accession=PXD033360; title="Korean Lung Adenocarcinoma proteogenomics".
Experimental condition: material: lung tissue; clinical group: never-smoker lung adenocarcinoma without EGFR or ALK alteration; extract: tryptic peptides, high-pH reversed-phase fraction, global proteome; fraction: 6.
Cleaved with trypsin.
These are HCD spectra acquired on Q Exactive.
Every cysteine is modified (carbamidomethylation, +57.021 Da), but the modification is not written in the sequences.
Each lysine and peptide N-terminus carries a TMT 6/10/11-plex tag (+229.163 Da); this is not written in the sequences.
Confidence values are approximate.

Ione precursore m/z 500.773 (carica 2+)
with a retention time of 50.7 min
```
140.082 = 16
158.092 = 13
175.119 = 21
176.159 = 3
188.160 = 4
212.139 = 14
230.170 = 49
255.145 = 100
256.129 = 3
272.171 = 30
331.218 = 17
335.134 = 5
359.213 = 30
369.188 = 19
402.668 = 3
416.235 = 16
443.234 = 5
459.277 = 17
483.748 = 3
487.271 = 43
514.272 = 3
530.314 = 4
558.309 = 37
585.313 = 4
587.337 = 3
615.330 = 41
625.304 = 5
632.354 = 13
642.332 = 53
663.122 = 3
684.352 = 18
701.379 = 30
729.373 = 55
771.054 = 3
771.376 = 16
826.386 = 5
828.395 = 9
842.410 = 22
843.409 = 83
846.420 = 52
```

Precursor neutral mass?
It is 999.531 Da, since (m/z − 1.00728) × 2 gives that value.

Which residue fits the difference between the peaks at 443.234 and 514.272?
Gap: 71.038 | Match: alanine (A) | Residue mass: 71.037

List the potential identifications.
EGAAGNPR - 0.99

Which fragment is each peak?
y_1-NH3 at 158.092, y_1 at 175.119, whole tag at 230.170, y_2-NH3 at 255.145, y_2 at 272.171, a_1 at 331.218, b_1 at 359.213, y_3-NH3 at 369.188, b_2 at 416.235, y_4 at 443.234, a_3 at 459.277, b_3 at 487.271, y_5 at 514.272, a_4 at 530.314, b_4 at 558.309, y_6 at 585.313, a_5 at 587.337, b_5 at 615.330, y_7-NH3 at 625.304, y_7 at 642.332, a_6 at 701.379, b_6 at 729.373

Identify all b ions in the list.
b1, b2, b3, b4, b5 and b6.

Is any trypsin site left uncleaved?
No site was missed.

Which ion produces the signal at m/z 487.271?
Identity of m/z 487.271: b_3 - the first 3 residues (EGA), charge 1+.